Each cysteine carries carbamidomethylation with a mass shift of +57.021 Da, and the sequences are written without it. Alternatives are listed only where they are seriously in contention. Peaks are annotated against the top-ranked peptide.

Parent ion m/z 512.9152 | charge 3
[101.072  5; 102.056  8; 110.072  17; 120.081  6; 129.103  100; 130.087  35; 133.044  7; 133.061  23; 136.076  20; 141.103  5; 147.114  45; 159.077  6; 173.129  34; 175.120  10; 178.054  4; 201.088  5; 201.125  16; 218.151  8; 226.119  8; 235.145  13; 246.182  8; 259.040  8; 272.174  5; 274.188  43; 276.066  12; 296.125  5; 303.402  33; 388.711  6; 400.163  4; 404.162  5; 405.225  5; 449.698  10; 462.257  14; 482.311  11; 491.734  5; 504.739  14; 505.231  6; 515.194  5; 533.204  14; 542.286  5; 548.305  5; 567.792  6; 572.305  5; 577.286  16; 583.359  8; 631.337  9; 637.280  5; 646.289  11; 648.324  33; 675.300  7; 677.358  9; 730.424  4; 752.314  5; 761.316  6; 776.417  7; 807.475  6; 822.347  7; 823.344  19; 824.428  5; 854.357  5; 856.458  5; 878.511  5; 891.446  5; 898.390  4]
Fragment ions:
  147.114 y1
  246.182 y2
  462.257 y4
  577.286 y5
  648.324 y6
  776.417 y7
  388.711 y7²⁺
  891.446 y8
  631.337 y11²⁺
  276.066 b2
  404.162 b3
  533.204 b4
  646.289 b5
  761.316 b6
  129.103 y1-H2O
  130.087 y1-NH3
  515.194 b4-H2O
  637.280 b11-H2O²⁺
  102.056 immonium E
  133.044 immonium C(cam)
Proposed peptide: DCKELDKADESVK (0.99)
Modifications: only the fixed ones
Calculated mass: 1535.7137 Da
Precursor mass error: +6.5 ppm
Explained intensity: 44%
Cleavages seen: 10 of 12
Taxon: Drosophila melanogaster
Measured neutral mass: 1535.724 Da
Order not shown by the fragments: D1-C2, E10-S11

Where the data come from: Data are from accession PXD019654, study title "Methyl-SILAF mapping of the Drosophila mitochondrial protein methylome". The origin of the sample is Drosophila melanogaster. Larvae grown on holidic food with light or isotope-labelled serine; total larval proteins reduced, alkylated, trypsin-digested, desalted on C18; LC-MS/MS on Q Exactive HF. Digest: trypsin. Frag. method: HCD.